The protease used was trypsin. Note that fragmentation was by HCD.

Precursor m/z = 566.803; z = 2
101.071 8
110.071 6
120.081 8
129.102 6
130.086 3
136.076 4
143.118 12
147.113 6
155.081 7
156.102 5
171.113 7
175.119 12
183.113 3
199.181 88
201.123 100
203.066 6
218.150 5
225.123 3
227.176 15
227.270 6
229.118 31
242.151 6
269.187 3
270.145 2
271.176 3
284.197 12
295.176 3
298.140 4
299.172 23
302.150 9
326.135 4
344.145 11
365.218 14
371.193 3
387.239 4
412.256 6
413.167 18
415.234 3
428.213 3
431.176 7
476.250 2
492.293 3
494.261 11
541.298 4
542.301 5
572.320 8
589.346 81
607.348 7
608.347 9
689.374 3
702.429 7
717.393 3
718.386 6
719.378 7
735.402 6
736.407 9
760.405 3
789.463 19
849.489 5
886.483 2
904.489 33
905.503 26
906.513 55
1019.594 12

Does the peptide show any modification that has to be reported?
No, there is none to report.

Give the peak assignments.
- imm. F, 120.081
- PG internal, 155.081
- y1, 175.119
- a2, 201.123
- DS internal, 203.066
- b2, 229.118
- y2-NH3, 271.176
- y5++, 295.176
- PGF internal, 302.150
- b3-H2O, 326.135
- b3, 344.145
- b4-H2O, 413.167
- IPGF internal, 415.234
- b4, 431.176
- y4, 492.293
- y5-NH3, 572.320
- y5, 589.346
- y6, 702.429
- y7, 789.463
- y8-H2O, 886.483
- y8, 904.489

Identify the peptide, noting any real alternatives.
1. DIDSIPGFIR (very strong)